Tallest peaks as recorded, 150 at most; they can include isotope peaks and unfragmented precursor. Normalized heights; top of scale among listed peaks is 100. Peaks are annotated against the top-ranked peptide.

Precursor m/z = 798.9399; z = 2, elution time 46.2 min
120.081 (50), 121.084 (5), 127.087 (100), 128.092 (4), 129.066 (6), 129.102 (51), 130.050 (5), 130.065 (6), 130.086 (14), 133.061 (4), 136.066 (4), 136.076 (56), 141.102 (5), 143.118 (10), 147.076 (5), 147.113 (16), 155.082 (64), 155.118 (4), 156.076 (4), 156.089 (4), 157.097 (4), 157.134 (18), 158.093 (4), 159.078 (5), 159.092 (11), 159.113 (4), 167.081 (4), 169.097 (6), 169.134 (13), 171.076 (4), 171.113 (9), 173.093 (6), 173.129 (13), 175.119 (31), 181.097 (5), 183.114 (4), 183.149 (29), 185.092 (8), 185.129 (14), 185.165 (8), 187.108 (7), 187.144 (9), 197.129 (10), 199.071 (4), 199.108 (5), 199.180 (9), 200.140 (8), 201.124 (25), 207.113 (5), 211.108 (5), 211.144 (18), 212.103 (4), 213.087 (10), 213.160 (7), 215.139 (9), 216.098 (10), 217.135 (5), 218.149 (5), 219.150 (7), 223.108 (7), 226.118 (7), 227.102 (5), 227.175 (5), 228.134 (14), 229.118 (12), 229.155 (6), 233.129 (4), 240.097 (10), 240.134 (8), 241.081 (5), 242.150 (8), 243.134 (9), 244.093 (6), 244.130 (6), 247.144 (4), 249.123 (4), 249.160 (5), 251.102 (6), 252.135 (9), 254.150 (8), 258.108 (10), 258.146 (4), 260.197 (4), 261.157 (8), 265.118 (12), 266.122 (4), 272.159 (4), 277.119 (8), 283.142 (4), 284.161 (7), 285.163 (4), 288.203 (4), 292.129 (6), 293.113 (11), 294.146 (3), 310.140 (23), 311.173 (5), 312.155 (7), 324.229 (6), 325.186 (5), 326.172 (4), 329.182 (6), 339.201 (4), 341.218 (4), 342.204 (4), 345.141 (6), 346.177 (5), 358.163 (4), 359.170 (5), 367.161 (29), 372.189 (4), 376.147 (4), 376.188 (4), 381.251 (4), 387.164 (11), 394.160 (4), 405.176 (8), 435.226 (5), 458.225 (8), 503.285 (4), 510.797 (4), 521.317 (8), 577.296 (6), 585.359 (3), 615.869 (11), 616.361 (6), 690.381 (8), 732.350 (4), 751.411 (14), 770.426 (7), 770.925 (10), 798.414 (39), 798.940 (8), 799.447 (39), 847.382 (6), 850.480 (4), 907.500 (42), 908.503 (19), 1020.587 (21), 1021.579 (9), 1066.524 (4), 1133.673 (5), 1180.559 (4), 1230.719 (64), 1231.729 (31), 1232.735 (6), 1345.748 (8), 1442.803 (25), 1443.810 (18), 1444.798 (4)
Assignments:
y1+ +R 175.119
y4+ +AFK 521.317
y6+ +TE 751.411
y7+ +V 850.480
y8+ +G 907.500
y9+ +L 1020.587
y9++ 510.797
y10+ +I 1133.673
y11+ +P 1230.719
y11++ 615.869
y12+ +D 1345.748
y13+ +P 1442.803
y14++ +P 770.426
b2+ +GP 155.082
b3+ +P 252.135
b4+ +D 367.161
b6+ +PI 577.296
b7+ +L 690.381
y1-NH3+ 158.093
a2+ 127.087
precursor++ 798.940
int GVT-H2O 240.134
int GVT 258.146
int PPD 310.140
int PIL 324.229
int DPI 326.172
int PILG 381.251
Imm-F 120.081
Imm-F 13C 121.084
a2+ 13C 128.092
y14++ 13C 770.925
y8+ 13C 908.503
y11+ 13C 1231.729
y11+ 13C2 1232.735
y13+ 13C 1443.810
Best match: GPPDPILGVTEAFKR, 0.99
Monoisotopic mass: 1595.8671 Da
Mass error: -1.2 ppm
Bond coverage: 11 of 14
Protein match: Aspartate aminotransferase, mitochondrial (Got2, P05202)
Location: 39-53
Organism: Mus musculus
Measured neutral mass: 1595.865 Da
Residues whose order the peaks leave open: T10-E11, A12-K14

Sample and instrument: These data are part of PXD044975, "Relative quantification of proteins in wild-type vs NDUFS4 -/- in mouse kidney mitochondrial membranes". Species sampled: Mus musculus. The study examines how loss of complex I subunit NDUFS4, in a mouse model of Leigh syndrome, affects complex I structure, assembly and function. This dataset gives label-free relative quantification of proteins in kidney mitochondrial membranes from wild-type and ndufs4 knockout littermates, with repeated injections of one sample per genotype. Sample conditions: material: kidney mitochondrial membranes; genotype: Ndufs4 knockout (-/-); health: Leigh syndrome model; time: age 4-5 weeks. Protease for the digest: trypsin. The instrument in this experiment was Q Exactive HF; ions were fragmented by HCD.